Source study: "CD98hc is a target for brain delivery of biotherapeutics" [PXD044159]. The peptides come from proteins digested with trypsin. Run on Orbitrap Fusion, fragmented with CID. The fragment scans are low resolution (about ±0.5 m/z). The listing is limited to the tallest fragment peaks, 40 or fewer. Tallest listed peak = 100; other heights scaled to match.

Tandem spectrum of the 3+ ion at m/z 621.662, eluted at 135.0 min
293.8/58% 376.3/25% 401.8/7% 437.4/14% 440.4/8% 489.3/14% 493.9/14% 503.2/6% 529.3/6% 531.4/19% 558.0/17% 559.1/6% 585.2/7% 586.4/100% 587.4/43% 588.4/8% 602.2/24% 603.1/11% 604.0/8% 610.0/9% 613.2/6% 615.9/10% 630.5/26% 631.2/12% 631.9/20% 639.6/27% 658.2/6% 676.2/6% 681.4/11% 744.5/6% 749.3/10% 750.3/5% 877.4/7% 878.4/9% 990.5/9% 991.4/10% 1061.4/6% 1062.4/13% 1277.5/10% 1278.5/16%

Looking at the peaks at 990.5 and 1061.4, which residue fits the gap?
The residue matching the gap of 70.9 is alanine (A), residue mass 71.0.

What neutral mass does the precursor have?
That works out to 1861.964 Da: (m/z − 1.00728) × 3.

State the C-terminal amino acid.
Residue: lysine (K).

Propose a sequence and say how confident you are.
1. DSDGQVFGALASEPLK[TMT6plex] (prob. 0.99)

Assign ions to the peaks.
ion	m/z
y3	586.4
y3++	293.8
y3 isotope	587.4
b13++	639.6
b13-H2O++	630.5
y1	376.3
b6	602.2
b11++	531.4
y9++	558.0
y6++	437.4
y7++	493.9
y2	489.3
y10++	631.2
b6 isotope	603.1
b13	1277.5
b7	749.3
prec-H2O+++	615.9
b10	990.5
b9	877.4
y5++	401.8
b6-NH3	585.2
b5	503.2
b15++	744.5
y8++	529.3
b11	1061.4
b7 isotope	750.3